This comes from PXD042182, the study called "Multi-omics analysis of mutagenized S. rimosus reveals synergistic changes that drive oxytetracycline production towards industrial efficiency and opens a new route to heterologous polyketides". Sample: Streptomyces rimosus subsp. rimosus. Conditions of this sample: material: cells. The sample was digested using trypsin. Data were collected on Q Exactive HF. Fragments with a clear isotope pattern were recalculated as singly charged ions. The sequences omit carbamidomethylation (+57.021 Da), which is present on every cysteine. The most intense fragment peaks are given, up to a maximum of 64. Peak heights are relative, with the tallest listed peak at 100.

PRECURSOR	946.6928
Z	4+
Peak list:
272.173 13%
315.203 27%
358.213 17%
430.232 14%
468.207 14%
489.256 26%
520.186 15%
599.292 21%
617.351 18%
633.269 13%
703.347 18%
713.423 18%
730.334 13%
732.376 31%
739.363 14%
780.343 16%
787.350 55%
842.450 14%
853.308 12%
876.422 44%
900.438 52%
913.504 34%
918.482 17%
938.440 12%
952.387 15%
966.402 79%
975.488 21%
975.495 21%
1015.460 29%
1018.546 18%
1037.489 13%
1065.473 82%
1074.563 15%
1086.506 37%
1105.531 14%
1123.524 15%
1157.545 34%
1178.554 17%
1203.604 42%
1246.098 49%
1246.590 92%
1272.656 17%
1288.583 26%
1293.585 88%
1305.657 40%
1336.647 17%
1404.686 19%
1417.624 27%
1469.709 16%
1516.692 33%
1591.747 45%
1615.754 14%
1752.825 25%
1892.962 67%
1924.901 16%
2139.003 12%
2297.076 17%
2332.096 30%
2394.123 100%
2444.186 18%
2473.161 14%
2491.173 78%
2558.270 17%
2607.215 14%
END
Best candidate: LPFCDFGEVIDPPSADVTAHVVEMAADLGMTHDAR (99%)
Modifications: only the fixed ones
Precursor mass error: +1.1 ppm
Matched intensity: 59%
Cleavages seen: 24 of 34
From protein: Squalene--hopene cyclase (shc1, A0ABY3YUN0)
Position in protein: 468-502
Order not shown by the fragments: L1-F3, C4-D5, G7-E8, D16-V17, T18-A19, T31-R35
Labelled peaks:
y23	2394.123
y24++ iso1	1246.590
b11	1293.585
b9	1065.473
b8	966.402
y24	2491.173
y7	787.350
y8	900.438
y24++	1246.098
y10	1086.506
y11	1157.545
y14	1516.692
y9	1015.460
y13	1417.624
y12	1288.583
y16	1752.825
y5	599.292
b10	1178.554
b3	358.213
y22	2297.076
b6	780.343
y18	1924.901
int PFCD	520.186
y21++	1105.531
y24-H2O	2473.161
int PPSAD	468.207
y15	1615.754
y6	730.334
b5	633.269
y20	2139.003